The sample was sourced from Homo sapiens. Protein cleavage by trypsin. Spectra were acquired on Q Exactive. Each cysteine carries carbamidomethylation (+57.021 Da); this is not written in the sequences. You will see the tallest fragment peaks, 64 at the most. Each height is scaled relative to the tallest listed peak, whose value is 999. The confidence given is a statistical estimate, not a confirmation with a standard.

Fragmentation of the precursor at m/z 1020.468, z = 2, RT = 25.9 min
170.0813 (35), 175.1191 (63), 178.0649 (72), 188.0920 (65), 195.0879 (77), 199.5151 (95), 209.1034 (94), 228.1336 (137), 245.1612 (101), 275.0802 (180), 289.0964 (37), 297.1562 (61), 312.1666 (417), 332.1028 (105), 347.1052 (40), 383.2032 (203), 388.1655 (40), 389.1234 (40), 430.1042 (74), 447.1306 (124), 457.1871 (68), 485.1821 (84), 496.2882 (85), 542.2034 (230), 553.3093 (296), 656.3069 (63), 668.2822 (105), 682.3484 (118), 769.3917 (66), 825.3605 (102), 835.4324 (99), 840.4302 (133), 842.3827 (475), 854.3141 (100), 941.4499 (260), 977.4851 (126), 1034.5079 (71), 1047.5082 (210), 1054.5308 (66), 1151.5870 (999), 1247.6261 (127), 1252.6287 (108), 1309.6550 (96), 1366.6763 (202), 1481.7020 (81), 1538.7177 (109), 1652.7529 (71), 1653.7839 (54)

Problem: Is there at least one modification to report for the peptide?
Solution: No modifications to list.

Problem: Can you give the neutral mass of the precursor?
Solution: The m/z less the proton mass (1.00728), all multiplied by 2, is 2038.921 Da.

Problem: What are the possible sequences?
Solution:
* GGICNGDGGTPLVCEGLAHGV | almost certain

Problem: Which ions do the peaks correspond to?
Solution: 312.1666 y3 | 383.2032 y4 | 496.2882 y5 | 553.3093 y6 | 682.3484 y7 | 842.3827 y8 | 941.4499 y9 | 1054.5308 y10 | 1151.5870 y11 | 1252.6287 y12 | 1309.6550 y13 | 1366.6763 y14 | 1481.7020 y15 | 1538.7177 y16 | 1652.7529 y17 | 228.1336 b3 | 388.1655 b4 | 485.1821 b5-NH3 | 542.2034 b6-NH3 | 195.0879 HG internal | 209.1034 AH internal | 275.0802 CN internal | 332.1028 CNG internal | 447.1306 CNGD internal | 656.3069 PLVCEG internal

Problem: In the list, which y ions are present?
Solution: y3, y4, y5, y6, y7, y8, y9, y10, y11, y12, y13, y14, y15, y16 and y17.

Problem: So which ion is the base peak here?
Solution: The ion y11 accounts for m/z 1151.5870: the last 11 residues (PLVCEGLAHGV), charge 1+.